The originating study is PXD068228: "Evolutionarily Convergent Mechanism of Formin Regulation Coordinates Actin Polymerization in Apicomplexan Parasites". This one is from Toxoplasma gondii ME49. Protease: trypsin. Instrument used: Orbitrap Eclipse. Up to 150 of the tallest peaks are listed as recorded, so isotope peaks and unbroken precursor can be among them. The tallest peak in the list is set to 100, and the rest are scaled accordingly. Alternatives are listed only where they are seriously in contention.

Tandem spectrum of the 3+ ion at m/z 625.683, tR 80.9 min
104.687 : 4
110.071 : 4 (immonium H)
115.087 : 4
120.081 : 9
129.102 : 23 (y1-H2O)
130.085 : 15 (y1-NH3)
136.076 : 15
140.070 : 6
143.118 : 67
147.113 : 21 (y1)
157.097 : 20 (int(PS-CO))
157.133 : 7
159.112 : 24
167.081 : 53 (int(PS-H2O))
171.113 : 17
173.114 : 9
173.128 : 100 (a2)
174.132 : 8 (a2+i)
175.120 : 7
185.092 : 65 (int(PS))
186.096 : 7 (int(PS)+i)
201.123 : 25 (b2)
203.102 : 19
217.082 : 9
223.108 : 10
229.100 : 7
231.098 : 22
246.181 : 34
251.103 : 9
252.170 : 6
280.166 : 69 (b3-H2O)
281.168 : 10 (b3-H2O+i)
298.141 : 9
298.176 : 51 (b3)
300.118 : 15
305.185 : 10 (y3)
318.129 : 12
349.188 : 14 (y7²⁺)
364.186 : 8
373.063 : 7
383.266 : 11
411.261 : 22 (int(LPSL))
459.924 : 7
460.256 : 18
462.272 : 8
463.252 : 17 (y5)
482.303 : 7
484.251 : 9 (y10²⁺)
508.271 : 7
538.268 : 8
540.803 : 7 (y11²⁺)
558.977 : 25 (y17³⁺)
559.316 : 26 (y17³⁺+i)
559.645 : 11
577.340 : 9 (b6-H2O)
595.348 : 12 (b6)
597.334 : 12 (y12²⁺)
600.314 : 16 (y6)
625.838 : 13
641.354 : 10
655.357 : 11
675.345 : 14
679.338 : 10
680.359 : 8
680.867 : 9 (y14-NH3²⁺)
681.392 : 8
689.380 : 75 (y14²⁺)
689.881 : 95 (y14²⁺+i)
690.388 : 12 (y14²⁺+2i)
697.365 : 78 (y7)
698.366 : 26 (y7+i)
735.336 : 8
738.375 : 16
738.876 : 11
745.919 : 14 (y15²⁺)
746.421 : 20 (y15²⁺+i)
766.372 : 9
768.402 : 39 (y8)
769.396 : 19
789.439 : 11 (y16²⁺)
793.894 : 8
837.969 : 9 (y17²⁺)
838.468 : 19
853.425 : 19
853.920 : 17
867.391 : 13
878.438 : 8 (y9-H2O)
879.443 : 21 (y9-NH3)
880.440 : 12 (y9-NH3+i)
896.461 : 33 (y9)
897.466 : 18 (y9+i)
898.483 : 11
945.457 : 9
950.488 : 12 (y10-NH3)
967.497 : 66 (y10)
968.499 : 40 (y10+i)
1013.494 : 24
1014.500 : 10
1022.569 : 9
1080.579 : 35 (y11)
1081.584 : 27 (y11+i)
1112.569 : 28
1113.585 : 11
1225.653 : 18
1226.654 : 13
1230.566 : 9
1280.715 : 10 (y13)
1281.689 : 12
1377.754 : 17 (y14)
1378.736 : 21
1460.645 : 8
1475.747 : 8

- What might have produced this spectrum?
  {"SLPSLPSLLAQAPHGTSAK": "99%"}
Likely interfering peptide: AVTESYLVDDKFFDVK (3+), giving b2 171.11, y2 246.18, y8 1013.49, y9 1112.57, y10 1225.65, y12 1475.75